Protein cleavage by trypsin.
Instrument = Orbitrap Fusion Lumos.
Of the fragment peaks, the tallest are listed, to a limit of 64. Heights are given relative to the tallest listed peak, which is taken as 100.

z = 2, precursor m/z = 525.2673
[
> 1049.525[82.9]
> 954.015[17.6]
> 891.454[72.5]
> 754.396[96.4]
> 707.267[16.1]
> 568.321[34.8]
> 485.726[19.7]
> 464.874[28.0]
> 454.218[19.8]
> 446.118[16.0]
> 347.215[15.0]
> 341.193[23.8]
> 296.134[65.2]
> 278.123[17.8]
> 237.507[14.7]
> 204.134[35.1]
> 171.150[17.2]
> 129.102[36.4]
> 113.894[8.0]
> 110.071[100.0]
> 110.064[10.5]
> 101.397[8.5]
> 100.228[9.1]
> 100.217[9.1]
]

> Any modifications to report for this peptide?
No modifications to list.

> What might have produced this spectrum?
TGHWLNHGK, probability 99%

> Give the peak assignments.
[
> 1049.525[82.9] [prec]
> 954.015[17.6] [?]
> 891.454[72.5] [y7]
> 754.396[96.4] [y6]
> 707.267[16.1] [?]
> 568.321[34.8] [y5]
> 485.726[19.7] [?]
> 464.874[28.0] [?]
> 454.218[19.8] [?]
> 446.118[16.0] [?]
> 347.215[15.0] [?]
> 341.193[23.8] [y3]
> 296.134[65.2] [b3]
> 278.123[17.8] [b3-H2O]
> 237.507[14.7] [?]
> 204.134[35.1] [y2]
> 171.150[17.2] [?]
> 129.102[36.4] [y1-H2O]
> 113.894[8.0] [?]
> 110.071[100.0] [imm H]
> 110.064[10.5] [?]
> 101.397[8.5] [?]
> 100.228[9.1] [?]
> 100.217[9.1] [?]
]

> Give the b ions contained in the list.
b3.

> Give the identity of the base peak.
m/z 110.071 = imm H; the immonium ion of histidine.

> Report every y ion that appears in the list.
y2, y3, y5, y6 and y7.